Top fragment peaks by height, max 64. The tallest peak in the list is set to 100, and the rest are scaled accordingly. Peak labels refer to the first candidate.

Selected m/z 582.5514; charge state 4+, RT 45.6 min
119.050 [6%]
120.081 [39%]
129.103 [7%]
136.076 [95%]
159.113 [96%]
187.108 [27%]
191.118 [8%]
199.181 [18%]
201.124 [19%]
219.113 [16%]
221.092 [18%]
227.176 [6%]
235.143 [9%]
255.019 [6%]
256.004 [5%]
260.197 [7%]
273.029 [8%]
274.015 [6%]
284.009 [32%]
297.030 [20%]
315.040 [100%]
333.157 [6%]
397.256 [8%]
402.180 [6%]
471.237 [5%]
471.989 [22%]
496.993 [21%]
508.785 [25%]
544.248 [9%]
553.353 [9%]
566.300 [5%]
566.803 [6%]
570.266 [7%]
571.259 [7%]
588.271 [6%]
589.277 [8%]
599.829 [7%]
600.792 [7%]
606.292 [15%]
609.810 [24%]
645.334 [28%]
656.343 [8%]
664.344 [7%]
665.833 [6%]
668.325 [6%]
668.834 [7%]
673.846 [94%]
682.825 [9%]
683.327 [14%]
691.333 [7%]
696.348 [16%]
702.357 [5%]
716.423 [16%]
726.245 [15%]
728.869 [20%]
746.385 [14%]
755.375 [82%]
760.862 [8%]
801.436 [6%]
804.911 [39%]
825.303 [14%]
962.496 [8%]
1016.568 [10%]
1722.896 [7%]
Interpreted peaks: y2 +LK (260.20), y3 +H (397.26), y4 +R (553.35), y5 +Y (716.42), y8 +SNV (1016.57), y8 2+ (508.79), y9 2+ +D (566.30), y10 2+ +S (609.81), y11 2+ +A (645.33), y12 2+ +G (673.85), y13 2+ +Y (755.38), y14 2+ +V (804.91), b2 +SV (187.11), b6 (606.29), y1-H2O (129.10), b6-H2O (588.27), b7-NH3 (702.36), a2 (159.11), internal FA-CO (191.12), internal SL (201.12), internal FA (219.11), internal YG (221.09), internal FAN (333.16), immonium F (120.08), immonium Y (136.08), y9 2+ isotope (566.80)
Leading candidate: SVFANSLVYGASDSNVYRHLK
Estimated probability: 99%
Alternative assignments: none
Modified residues: none
Calculated mass: 2326.1706 Da
Explained intensity: 59%
Bond coverage: 13 of 20
Protein match: Growth hormone variant (GH2, P01242)

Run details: Taxonomy: Homo sapiens. The digest was prepared with trypsin. For these spectra the fragmentation method was HCD.